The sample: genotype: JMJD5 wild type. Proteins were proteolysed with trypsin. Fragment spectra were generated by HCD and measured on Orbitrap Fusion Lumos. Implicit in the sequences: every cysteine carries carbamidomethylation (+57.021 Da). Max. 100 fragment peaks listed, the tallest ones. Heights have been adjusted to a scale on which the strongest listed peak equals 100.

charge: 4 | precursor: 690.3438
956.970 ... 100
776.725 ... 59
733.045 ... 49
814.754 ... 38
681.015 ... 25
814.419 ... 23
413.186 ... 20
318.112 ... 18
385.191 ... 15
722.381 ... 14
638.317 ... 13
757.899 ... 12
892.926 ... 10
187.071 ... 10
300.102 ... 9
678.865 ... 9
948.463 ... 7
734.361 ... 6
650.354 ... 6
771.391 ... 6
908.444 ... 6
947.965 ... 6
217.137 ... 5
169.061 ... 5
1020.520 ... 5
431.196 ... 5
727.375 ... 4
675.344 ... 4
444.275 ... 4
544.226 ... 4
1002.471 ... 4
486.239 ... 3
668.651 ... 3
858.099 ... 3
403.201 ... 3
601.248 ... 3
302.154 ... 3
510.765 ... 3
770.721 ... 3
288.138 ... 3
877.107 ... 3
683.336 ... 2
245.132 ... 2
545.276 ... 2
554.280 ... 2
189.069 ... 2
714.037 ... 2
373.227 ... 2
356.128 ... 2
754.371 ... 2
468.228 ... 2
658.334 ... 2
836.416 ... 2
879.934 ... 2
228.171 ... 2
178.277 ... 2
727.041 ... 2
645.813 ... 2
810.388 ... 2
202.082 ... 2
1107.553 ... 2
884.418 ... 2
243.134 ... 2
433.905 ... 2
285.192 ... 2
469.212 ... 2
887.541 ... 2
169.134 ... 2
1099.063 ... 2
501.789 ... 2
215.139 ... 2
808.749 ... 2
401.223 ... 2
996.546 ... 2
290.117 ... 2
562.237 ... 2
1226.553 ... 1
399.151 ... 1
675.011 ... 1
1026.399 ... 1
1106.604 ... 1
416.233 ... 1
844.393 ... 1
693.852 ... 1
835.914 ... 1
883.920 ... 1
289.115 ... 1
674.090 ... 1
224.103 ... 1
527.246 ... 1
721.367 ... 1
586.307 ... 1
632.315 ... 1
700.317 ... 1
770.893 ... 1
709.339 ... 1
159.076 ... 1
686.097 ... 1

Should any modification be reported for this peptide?
Nope.

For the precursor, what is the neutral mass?
The calculation (m/z − 1.00728) × 4 returns 2757.346 Da.

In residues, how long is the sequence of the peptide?
26 residues.

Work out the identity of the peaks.
y7 (887.541), y7(2+) (444.275), y8(2+) (501.789), y11(2+) (650.354), y11(3+) (433.905), y12(2+) (678.865), y13(2+) (722.381), y14(2+) (757.899), y16(2+) (879.934), y17(2+) (908.444), y18(2+) (956.970), y18(3+) (638.317), y19(3+) (681.015), y20(3+) (714.037), y21(2+) (1099.063), y21(3+) (733.045), y22(3+) (776.725), y23(3+) (814.419), y24(3+) (858.099), y25(3+) (877.107), b2 (187.071), b3 (318.112), b4 (431.196), b5 (562.237), y18-18(2+) (947.965), y18-17(2+) (948.463), b2-18 (169.061), b3-18 (300.102), b4-18 (413.186), b5-18 (544.226), b6-18 (601.248), b7-18 (700.317), b12-18 (1226.553), a2 (159.076), a3 (290.117), a4 (403.201), int(GM) (189.069), int(ML-28) (217.137), int(VK) (228.171), int(ML) (245.132), int(GVK) (285.192), int(MGV) (288.138), int(GML) (302.154), int(PGED) (399.151), int(LMGV) (401.223), int(MGVK) (416.233), y23(3+)+i (814.754)

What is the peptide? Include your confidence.
EGMLMGVKPGEDASGPAEDLVRRSEK (very strong, 99%)

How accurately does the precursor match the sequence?
The deviation from the calculated m/z of 690.3429 is +1.3 ppm.

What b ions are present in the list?
b2, b3, b4 and b5.

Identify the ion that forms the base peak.
Identity of m/z 956.970: y18(2+) - the last 18 residues (PGEDASGPAEDLVRRSEK), charge 2+.